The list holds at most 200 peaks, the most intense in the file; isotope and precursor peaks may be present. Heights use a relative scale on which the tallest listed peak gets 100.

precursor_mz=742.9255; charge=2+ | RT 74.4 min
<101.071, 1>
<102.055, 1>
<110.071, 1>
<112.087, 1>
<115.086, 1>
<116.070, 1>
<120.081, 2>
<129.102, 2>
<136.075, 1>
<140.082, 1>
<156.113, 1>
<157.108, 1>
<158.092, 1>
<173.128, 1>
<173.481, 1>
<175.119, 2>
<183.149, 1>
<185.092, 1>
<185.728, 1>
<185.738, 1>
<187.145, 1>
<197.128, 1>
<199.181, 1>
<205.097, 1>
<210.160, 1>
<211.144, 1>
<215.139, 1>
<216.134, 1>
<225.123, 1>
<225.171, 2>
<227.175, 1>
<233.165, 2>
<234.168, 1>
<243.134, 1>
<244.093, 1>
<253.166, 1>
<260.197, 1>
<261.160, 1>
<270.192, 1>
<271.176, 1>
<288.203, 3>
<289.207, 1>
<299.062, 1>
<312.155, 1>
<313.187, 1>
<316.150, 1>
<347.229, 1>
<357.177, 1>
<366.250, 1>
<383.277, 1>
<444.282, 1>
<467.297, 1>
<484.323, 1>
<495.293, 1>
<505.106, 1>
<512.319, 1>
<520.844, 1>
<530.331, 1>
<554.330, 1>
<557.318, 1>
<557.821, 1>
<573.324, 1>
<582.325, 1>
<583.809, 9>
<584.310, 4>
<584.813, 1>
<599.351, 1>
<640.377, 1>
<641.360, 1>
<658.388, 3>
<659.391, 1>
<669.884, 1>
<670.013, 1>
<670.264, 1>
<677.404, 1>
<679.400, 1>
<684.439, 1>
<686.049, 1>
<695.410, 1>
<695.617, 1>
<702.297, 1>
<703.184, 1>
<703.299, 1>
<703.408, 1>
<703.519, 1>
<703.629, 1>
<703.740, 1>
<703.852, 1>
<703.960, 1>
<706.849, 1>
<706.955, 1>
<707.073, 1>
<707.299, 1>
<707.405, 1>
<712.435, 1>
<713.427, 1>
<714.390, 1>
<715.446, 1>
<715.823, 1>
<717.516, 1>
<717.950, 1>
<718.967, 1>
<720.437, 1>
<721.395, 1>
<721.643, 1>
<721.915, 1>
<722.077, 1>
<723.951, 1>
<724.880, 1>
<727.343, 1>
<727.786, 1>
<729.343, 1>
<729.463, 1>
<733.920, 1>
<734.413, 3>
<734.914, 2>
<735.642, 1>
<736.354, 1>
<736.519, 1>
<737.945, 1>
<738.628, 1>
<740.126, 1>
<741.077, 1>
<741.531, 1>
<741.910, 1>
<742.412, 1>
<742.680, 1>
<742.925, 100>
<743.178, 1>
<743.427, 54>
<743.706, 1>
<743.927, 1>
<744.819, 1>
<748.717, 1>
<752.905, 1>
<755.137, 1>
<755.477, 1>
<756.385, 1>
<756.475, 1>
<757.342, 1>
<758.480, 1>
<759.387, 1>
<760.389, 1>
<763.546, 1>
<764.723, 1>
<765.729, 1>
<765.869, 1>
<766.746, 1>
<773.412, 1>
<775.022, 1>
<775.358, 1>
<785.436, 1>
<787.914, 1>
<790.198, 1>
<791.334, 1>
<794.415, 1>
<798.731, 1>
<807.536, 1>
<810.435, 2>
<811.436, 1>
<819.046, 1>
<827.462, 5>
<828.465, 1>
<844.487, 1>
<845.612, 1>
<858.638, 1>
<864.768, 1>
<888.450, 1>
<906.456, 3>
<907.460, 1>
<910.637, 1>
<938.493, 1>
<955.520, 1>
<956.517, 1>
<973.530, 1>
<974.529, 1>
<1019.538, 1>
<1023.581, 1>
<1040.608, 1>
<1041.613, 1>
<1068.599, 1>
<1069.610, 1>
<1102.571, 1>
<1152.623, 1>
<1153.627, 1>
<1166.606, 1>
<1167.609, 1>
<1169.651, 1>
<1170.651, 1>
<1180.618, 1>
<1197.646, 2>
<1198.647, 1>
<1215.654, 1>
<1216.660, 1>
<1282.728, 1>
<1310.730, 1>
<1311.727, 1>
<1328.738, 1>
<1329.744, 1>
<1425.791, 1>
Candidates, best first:
1. RLLESLDQLELR, firm
Precursor error: +0.4 ppm; Share of listed intensity explained: 78%; Cleavages seen: 11 of 11; Measured neutral mass: 1483.836 Da; Order not shown by the fragments: none
Ion assignments: 101.07 -> Q immonium | 102.06 -> E immonium | 112.09 -> R-NH3 immonium | 157.11 -> y1-H2O | 158.09 -> y1-NH3 | 175.12 -> y1 | 199.18 -> internal LL-CO | 215.14 -> internal LE-CO | 225.12 -> internal LE-H2O | 227.18 -> internal LL | 243.13 -> internal LE | 244.09 -> internal DQ | 253.17 -> b2-NH3 | 270.19 -> b2 | 271.18 -> y2-NH3 | 288.20 -> y2 | 289.21 -> y2 isotope | 316.15 -> internal SLD | 357.18 -> internal LDQ | 366.25 -> b3-NH3 | 383.28 -> b3 | 484.32 -> a4 | 495.29 -> b4-NH3 | 512.32 -> b4 | 530.33 -> y4 | 582.33 -> b5-NH3 | 599.35 -> b5 | 640.38 -> y5-H2O | 641.36 -> y5-NH3 | 658.39 -> y5 | 659.39 -> y5 isotope | 684.44 -> a6 | 695.41 -> b6-NH3 | 712.44 -> b6 | 733.92 -> p-H2O^2 | 734.41 -> p-NH3^2 | 734.91 -> p-NH3^2 isotope | 742.93 -> p^2 | 743.43 -> p^2 isotope | 743.93 -> p^2 2nd isotope | 756.39 -> y6-NH3 | 773.41 -> y6 | 810.44 -> b7-NH3 | 811.44 -> b7-NH3 isotope | 827.46 -> b7 | 828.47 -> b7 isotope | 938.49 -> b8-NH3 | 955.52 -> b8 | 956.52 -> b8 isotope | 973.53 -> y8 | 974.53 -> y8 isotope | 1040.61 -> a9 | 1041.61 -> a9 isotope | 1068.60 -> b9 | 1069.61 -> b9 isotope | 1102.57 -> y9 | 1169.65 -> a10 | 1170.65 -> a10 isotope | 1180.62 -> b10-NH3 | 1197.65 -> b10 | 1198.65 -> b10 isotope | 1215.65 -> y10 | 1216.66 -> y10 isotope | 1282.73 -> a11 | 1310.73 -> b11 | 1311.73 -> b11 isotope | 1328.74 -> y11 | 1329.74 -> y11 isotope

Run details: The sample material stems from Homo sapiens. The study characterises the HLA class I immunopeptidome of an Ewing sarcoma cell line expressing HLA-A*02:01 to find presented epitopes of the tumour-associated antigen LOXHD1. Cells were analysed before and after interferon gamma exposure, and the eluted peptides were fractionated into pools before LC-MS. Recorded for this sample: run type: fraction series; strain: SK-N-MC expressing HLA-A*02:01; material: cells; health: Ewing sarcoma; treatment: interferon gamma; dose: 100 IU/mL; time: 24 h; extract: HLA class I peptides (bb7.2 immunoprecipitation); fraction: 7. The analysis was done without digesting the sample with a protease. Acquisition details: instrument Orbitrap Fusion, fragmentation HCD.